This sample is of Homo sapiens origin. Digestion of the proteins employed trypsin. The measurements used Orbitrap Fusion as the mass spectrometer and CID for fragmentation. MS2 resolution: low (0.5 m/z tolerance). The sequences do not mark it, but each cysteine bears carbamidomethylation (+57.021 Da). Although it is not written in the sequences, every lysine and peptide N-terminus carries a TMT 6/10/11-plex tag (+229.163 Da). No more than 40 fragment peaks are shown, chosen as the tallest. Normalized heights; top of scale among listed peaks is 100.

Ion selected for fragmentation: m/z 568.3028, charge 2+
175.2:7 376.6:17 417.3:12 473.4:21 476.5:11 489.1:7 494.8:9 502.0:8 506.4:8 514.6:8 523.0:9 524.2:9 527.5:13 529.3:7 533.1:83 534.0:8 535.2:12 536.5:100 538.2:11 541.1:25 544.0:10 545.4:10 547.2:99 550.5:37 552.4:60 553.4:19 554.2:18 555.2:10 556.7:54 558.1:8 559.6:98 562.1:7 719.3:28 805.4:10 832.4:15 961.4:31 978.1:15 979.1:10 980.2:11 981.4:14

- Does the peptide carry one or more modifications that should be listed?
  No, nothing to report.

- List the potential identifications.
  1. TMQEIER [highly likely]

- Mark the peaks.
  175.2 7 y1+
376.6 17 ?
417.3 12 y3+
473.4 21 ?
476.5 11 ?
489.1 7 ?
494.8 9 ?
502.0 8 ?
506.4 8 ?
514.6 8 ?
523.0 9 ?
524.2 9 ?
527.5 13 ?
529.3 7 y4-NH3+
533.1 83 ?
534.0 8 ?
535.2 12 ?
536.5 100 ?
538.2 11 ?
541.1 25 ?
544.0 10 ?
545.4 10 ?
547.2 99 ?
550.5 37 ?
552.4 60 ?
553.4 19 ?
554.2 18 ?
555.2 10 ?
556.7 54 ?
558.1 8 ?
559.6 98 precursor-H2O++
562.1 7 a3+
719.3 28 b4+
805.4 10 y6+
832.4 15 b5+
961.4 31 b6+
978.1 15 ?
979.1 10 ?
980.2 11 ?
981.4 14 ?

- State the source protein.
  Histone-lysine N-methyltransferase SETDB1 (SETDB1, Q15047), residues 637 to 643.

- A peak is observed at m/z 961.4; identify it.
  m/z 961.4 is b6+: the first 6 residues (TMQEIE), charge 1+.

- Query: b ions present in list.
  b4, b5 and b6.

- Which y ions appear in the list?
  y1, y3 and y6.